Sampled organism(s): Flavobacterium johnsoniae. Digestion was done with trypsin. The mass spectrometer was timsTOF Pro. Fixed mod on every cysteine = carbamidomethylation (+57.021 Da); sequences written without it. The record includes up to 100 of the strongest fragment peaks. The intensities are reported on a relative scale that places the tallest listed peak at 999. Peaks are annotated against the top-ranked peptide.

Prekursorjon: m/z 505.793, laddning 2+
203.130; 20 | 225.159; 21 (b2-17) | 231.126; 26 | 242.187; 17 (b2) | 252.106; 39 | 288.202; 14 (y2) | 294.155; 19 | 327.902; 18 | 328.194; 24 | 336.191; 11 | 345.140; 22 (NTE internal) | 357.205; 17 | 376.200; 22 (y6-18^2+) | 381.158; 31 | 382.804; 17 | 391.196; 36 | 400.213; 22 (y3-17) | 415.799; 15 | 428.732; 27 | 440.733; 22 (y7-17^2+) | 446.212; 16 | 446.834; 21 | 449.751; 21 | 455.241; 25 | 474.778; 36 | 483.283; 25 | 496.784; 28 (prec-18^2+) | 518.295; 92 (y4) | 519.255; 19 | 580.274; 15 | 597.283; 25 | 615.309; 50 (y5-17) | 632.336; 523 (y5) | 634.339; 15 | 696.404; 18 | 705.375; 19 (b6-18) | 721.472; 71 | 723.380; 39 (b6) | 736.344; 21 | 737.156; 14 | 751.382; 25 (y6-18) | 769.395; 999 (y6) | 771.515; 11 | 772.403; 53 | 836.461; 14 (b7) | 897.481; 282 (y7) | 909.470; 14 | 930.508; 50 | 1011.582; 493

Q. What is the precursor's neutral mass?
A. (m/z − 1.00728) × 2 = 1009.571 Da.

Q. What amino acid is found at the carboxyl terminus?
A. R (arginine).

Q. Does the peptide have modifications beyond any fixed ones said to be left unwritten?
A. None to report.

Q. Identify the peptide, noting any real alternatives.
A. IKHNTELR
Reliability: very high

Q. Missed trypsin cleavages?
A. 1; cleavage was missed after K2.